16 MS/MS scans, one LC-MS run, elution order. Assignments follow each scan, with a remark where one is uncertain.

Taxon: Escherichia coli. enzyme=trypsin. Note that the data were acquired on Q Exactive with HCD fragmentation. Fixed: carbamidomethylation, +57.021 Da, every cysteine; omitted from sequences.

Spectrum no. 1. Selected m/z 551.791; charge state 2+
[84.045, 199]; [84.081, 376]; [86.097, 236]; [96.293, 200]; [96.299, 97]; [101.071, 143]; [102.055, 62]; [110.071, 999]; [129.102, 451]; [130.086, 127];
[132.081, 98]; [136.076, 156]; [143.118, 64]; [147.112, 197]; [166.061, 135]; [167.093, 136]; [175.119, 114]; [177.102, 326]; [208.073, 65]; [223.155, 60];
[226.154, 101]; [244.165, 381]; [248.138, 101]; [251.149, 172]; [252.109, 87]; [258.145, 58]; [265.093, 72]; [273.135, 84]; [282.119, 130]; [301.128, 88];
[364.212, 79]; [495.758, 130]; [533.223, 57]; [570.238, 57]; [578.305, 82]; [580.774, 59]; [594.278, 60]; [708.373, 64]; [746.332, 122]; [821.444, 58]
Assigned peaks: nothing assigned
Peptide matches: none found

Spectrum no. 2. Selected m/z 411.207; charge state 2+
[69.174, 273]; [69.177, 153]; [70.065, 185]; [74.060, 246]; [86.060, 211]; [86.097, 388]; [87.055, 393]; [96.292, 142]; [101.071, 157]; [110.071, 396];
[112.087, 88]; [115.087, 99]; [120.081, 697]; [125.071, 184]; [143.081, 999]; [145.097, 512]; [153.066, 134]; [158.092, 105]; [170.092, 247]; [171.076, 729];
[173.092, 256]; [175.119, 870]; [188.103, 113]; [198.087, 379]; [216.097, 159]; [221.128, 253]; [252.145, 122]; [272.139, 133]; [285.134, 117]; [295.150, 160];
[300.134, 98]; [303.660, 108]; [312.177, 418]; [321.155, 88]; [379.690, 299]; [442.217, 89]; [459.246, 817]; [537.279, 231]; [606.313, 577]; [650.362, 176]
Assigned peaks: nothing assigned
Peptide matches: no reliable match

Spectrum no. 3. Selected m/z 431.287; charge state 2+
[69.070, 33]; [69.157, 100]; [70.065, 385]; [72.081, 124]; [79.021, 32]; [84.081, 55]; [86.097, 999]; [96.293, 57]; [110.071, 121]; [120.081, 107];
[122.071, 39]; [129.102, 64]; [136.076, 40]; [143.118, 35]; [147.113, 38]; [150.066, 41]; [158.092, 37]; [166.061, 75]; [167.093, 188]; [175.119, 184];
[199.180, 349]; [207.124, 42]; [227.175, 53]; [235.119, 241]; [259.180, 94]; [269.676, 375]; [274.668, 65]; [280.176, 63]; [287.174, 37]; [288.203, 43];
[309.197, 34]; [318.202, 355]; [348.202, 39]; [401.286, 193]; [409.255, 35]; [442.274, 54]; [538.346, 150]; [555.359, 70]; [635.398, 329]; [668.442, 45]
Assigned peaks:
70.065 imm(P)
86.097 imm(L/I)
110.071 imm(H)
158.092 y1-NH3
175.119 y1
199.180 a2
207.124 internal PH-CO
227.175 b2
235.119 internal PH
269.676 y4 2+
288.203 y2
318.202 y5 2+
348.202 internal IPH
401.286 y3
538.346 y4
635.398 y5
Peptide matches:
1) IIPHLIR (0.80)

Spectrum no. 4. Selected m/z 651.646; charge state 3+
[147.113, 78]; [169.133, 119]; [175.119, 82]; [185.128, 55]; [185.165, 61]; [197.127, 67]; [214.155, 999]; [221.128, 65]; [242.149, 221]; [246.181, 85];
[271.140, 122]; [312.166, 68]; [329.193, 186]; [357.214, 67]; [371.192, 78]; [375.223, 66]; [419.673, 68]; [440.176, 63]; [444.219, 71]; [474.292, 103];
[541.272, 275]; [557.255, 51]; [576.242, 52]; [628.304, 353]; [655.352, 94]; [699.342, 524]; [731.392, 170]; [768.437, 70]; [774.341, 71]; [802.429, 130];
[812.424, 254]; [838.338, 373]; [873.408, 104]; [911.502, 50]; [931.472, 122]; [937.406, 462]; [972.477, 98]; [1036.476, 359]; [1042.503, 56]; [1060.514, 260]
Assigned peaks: nothing assigned
Peptide matches: none found

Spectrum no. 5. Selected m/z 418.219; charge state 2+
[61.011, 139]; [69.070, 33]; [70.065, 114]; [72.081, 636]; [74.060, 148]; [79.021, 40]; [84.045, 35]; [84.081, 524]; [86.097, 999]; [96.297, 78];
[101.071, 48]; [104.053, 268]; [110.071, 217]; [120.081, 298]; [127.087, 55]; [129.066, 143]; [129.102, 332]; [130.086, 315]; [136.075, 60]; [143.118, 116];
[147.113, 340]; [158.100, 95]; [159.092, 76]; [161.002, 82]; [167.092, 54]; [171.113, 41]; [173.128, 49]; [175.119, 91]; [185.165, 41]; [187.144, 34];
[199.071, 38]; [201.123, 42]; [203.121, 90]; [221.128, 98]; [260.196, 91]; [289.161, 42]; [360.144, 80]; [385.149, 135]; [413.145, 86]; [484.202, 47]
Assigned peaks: nothing assigned
Peptide matches: no peptide assigned

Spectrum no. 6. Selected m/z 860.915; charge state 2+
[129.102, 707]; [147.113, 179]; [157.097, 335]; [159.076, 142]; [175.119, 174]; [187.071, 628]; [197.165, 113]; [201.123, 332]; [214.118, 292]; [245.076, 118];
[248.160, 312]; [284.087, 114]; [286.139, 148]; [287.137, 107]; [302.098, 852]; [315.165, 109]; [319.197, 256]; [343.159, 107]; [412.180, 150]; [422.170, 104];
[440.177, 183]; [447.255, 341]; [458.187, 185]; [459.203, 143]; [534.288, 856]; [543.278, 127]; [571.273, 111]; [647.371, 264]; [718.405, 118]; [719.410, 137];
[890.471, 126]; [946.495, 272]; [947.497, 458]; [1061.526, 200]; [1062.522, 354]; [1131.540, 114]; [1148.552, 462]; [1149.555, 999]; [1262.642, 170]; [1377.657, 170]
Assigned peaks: nothing assigned
Peptide matches: no peptide assigned
Several fragments fit a peptide of similar m/z: GVGEDISDGGNAISGAATK/2 at m/z 859.91, with y1 147.113, b2 157.097, b3 214.118, y2 248.160, y3 319.197, b4 343.159, y5 447.255, b5 458.187, y6 534.288, b6 571.273, y7 647.371, y8 718.405, y11 946.495, y12 1061.526, y13 1148.552

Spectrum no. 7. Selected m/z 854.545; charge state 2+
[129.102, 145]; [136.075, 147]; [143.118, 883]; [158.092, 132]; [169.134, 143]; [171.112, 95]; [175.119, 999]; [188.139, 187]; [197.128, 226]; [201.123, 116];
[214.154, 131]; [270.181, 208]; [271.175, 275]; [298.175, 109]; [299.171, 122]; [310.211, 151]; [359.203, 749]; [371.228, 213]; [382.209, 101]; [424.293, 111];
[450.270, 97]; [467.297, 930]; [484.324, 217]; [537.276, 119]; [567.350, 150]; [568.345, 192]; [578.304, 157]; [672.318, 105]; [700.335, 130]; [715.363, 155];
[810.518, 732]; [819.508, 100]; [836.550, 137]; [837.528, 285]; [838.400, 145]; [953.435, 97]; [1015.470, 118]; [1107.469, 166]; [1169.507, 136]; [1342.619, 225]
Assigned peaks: nothing assigned
Peptide matches: no reliable match

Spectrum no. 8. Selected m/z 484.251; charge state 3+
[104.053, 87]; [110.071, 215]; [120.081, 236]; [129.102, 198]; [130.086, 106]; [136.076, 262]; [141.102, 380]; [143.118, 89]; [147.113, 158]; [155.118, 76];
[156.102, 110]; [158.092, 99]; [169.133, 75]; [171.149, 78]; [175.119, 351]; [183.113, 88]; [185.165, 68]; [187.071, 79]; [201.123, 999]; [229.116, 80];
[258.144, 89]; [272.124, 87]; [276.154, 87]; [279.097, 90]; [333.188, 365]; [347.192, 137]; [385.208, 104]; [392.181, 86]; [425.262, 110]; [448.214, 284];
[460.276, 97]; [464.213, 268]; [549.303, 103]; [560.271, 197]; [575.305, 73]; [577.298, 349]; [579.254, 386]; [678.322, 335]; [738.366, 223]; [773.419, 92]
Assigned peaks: nothing assigned
Peptide matches: no peptide assigned

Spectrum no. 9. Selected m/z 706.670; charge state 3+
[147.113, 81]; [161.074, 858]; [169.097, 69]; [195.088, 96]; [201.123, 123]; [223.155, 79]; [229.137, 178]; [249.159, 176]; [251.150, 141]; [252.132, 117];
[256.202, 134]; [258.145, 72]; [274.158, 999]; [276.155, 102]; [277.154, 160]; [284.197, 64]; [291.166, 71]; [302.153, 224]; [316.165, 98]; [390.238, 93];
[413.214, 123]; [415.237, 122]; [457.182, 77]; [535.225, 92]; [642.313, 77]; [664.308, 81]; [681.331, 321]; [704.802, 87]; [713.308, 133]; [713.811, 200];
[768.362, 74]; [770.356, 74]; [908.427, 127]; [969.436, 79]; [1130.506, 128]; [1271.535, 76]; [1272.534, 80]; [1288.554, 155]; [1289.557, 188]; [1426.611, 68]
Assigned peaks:
147.113 y1
258.145 b3
276.155 y2
664.308 y6
Peptide matches:
1) GVTPDIIMPTGNEETETGEK (0.65)
2) PRWTPM[Oxidation]NLHQAQNHDEK (0.10)
The evidence is split between these peptides.

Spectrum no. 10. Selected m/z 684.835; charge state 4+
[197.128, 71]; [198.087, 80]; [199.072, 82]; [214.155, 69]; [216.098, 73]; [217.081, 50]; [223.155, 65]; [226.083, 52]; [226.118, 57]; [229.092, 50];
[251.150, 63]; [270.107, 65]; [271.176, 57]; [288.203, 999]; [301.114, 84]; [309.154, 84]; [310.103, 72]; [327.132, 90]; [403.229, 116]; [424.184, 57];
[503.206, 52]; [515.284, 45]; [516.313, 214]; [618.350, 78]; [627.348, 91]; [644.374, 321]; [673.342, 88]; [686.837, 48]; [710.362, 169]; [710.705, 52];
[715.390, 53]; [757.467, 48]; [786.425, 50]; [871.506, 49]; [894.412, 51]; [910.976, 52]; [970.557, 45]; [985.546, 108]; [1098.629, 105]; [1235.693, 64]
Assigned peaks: nothing assigned
Peptide matches: not identified

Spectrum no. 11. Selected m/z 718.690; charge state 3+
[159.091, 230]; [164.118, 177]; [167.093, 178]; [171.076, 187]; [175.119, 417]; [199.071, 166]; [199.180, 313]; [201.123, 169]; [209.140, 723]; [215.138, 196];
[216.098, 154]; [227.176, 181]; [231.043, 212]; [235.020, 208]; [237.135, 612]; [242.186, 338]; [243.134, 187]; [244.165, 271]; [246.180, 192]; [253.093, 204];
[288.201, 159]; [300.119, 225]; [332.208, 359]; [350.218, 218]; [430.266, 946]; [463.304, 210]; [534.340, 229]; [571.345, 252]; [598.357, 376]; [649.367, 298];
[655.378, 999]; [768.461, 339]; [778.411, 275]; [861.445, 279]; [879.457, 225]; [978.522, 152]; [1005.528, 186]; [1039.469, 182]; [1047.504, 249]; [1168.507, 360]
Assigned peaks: nothing assigned
Peptide matches: unassigned

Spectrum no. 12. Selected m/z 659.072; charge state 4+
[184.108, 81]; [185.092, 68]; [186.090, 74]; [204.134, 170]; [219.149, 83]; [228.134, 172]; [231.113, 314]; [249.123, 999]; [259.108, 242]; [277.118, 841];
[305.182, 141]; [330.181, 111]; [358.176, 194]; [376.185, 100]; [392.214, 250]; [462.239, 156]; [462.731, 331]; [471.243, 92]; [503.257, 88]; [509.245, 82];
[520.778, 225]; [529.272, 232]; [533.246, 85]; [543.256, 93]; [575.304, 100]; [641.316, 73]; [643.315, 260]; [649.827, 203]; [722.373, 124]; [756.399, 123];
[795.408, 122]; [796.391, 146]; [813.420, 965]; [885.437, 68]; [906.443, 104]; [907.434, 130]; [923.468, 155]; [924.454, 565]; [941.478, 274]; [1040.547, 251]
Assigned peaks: nothing assigned
Peptide matches: no peptide assigned

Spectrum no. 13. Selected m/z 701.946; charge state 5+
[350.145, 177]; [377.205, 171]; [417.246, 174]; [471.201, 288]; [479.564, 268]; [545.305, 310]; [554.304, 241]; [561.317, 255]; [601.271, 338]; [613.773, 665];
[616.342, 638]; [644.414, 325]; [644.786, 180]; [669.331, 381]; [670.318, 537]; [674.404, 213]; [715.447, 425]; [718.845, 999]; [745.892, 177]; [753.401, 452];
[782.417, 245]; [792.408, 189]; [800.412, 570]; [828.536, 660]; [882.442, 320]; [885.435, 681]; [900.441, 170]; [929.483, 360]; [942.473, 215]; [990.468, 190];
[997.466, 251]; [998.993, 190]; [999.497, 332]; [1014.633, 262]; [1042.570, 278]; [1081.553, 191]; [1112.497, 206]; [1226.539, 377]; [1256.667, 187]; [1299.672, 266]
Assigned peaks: nothing assigned
Peptide matches: unknown

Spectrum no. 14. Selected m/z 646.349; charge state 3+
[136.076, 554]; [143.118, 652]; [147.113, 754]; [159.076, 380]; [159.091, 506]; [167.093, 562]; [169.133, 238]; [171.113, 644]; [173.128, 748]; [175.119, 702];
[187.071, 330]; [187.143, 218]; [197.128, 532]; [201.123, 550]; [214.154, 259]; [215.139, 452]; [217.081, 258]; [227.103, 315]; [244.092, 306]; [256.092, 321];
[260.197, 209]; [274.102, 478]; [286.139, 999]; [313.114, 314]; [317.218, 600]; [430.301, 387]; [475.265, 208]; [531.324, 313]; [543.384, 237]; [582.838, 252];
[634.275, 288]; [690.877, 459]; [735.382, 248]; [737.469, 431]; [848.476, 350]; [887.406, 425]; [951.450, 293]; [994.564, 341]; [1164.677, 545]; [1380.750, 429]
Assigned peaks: nothing assigned
Peptide matches: no confident match

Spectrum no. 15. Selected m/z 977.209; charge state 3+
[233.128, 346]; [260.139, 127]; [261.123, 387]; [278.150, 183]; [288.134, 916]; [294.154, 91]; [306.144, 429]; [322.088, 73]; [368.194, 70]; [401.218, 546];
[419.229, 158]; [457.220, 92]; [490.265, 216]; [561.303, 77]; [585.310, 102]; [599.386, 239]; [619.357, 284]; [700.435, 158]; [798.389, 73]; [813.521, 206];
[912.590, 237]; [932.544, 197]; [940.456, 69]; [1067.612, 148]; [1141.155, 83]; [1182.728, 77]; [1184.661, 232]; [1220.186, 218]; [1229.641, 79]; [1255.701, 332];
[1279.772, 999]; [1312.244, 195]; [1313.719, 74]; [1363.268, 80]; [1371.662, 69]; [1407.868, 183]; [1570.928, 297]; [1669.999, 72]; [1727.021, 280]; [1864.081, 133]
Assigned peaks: nothing assigned
Peptide matches: no reliable match

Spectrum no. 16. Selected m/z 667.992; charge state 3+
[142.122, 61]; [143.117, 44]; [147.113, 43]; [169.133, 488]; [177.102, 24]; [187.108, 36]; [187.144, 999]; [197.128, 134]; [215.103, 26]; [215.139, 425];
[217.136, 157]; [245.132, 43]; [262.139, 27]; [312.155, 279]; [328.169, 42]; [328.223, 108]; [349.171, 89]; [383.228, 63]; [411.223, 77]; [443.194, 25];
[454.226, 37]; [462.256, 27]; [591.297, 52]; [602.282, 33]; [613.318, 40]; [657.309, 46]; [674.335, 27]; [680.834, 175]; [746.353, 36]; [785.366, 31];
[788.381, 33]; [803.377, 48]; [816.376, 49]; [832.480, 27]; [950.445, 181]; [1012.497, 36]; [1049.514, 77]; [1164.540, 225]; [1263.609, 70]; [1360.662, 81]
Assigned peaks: nothing assigned
Peptide matches: unassigned